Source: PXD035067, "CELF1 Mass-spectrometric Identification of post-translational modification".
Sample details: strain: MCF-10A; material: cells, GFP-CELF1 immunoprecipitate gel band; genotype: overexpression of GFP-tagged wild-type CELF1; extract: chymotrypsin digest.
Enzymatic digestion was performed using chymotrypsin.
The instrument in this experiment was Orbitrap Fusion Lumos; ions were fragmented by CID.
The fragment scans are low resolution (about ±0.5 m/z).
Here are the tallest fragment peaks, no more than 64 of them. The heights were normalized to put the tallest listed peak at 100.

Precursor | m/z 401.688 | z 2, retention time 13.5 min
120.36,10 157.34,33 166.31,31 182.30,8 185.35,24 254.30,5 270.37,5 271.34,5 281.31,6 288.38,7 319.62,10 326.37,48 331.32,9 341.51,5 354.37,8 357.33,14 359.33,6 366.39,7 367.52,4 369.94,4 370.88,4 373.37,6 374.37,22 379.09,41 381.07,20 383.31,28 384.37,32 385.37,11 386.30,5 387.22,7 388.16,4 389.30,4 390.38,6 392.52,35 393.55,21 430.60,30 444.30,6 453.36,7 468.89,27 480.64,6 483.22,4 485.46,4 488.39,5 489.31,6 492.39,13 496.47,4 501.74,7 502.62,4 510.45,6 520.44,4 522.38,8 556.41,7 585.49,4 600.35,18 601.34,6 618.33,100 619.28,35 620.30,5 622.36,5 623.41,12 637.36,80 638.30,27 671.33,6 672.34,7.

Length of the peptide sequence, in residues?
The peptide has 7 residues.

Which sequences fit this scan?
1. AIEHADF 99%

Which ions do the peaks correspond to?
166.31 (y(1)), 281.31 (y(2)), 489.31 (y(4)), 618.33 (y(5)), 185.35 (b(2)), 522.38 (b(5)), 637.36 (b(6)), 600.35 (y(5)-H2O), 357.33 (y(6)-H2O^2), 157.34 (a(2)), 392.52 (prec-H2O^2), 120.36 (Imm-F), 601.34 (y(5)-H2O M+1), 619.28 (y(5) M+1), 638.30 (b(6) M+1)

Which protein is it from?
T-complex protein 1 subunit beta (CCT2, P78371), residues 311 to 317.